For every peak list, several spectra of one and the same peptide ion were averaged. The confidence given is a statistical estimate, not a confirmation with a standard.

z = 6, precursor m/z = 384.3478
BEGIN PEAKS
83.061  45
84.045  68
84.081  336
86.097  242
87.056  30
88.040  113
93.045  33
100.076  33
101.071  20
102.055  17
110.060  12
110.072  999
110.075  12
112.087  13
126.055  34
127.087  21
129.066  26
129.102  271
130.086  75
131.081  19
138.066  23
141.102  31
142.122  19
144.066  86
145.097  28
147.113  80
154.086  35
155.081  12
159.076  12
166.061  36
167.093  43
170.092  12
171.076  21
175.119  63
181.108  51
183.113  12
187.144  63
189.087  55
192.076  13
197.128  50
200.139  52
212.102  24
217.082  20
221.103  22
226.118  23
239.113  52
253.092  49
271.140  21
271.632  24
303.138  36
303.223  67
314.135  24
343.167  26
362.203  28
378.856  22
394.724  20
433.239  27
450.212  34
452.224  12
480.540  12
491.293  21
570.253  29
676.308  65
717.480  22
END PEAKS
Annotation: y1+ +K = 147.113 | y4+ +GGT = 362.203 | y5+ +A = 433.239 | y7++ +HD = 343.167 | b2+ +DT = 217.082 | y1-H2O+ = 129.102 | y1-NH3+ = 130.086 | a1+ = 88.040 | a2+ = 189.087 | int AG-CO = 101.071 | int AG = 129.066 | int GT-CO = 131.081 | int GT = 159.076 | int TH-H2O = 221.103 | int TH = 239.113 | int HD = 253.092 | immonium E-H2O = 84.045 | immonium K-NH3 = 84.081 | immonium L/I = 86.097 | immonium E = 102.055 | immonium H = 110.072
Call: DTLTHATAHAHEHGHHDAGGTK (low, 60%)

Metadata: Sample source (organism): Escherichia coli. The technique used to fragment the peptides was HCD.